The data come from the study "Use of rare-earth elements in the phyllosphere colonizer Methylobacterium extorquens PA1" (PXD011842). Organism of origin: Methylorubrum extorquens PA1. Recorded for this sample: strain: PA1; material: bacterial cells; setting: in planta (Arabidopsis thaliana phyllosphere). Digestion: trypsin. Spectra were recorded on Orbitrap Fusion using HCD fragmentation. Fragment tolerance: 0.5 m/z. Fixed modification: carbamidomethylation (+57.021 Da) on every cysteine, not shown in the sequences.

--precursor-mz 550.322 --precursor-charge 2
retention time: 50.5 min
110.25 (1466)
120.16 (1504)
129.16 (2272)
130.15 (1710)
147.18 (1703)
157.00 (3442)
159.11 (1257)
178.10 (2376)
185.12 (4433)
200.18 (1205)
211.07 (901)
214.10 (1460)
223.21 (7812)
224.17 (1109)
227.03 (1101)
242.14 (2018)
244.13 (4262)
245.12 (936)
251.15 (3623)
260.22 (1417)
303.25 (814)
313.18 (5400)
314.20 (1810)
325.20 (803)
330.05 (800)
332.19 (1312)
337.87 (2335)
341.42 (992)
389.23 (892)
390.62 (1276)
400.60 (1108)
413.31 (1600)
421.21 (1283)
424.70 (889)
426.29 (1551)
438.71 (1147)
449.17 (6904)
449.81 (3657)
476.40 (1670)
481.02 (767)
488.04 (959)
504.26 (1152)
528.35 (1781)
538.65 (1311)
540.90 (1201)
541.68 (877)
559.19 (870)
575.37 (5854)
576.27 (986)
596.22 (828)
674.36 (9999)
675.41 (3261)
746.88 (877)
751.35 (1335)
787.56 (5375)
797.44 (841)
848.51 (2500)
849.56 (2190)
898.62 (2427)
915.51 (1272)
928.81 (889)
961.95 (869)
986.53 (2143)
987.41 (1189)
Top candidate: IAQIVADELK (high)
PTMs: none | Molecular formula: C49H86N12O16 | Calculated monoisotopic mass: 1098.6285 Da | Share of listed intensity explained: 42% | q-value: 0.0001 | Order taken from the database: none
Annotated peaks:
110.25 (1466) <unassigned>
120.16 (1504) <unassigned>
129.16 (2272) <y1-H2O>
130.15 (1710) <unassigned>
147.18 (1703) <y1>
157.00 (3442) <a2>
159.11 (1257) <unassigned>
178.10 (2376) <unassigned>
185.12 (4433) <b2>
200.18 (1205) <unassigned>
211.07 (901) <unassigned>
214.10 (1460) <unassigned>
223.21 (7812) <unassigned>
224.17 (1109) <unassigned>
227.03 (1101) <unassigned>
242.14 (2018) <y2-H2O>
244.13 (4262) <unassigned>
245.12 (936) <unassigned>
251.15 (3623) <unassigned>
260.22 (1417) <y2>
303.25 (814) <unassigned>
313.18 (5400) <b3>
314.20 (1810) <unassigned>
325.20 (803) <unassigned>
330.05 (800) <unassigned>
332.19 (1312) <unassigned>
337.87 (2335) <y6(2+)>
341.42 (992) <unassigned>
389.23 (892) <y3>
390.62 (1276) <unassigned>
400.60 (1108) <unassigned>
413.31 (1600) <unassigned>
421.21 (1283) <unassigned>
424.70 (889) <unassigned>
426.29 (1551) <b4>
438.71 (1147) <unassigned>
449.17 (6904) <unassigned>
449.81 (3657) <unassigned>
476.40 (1670) <unassigned>
481.02 (767) <unassigned>
488.04 (959) <unassigned>
504.26 (1152) <y4>
528.35 (1781) <unassigned>
538.65 (1311) <unassigned>
540.90 (1201) <unassigned>
541.68 (877) <unassigned>
559.19 (870) <unassigned>
575.37 (5854) <y5>
576.27 (986) <y5 isotope>
596.22 (828) <unassigned>
674.36 (9999) <y6>
675.41 (3261) <y6 isotope>
746.88 (877) <unassigned>
751.35 (1335) <unassigned>
787.56 (5375) <y7>
797.44 (841) <unassigned>
848.51 (2500) <unassigned>
849.56 (2190) <unassigned>
898.62 (2427) <unassigned>
915.51 (1272) <y8>
928.81 (889) <unassigned>
961.95 (869) <unassigned>
986.53 (2143) <y9>
987.41 (1189) <y9 isotope>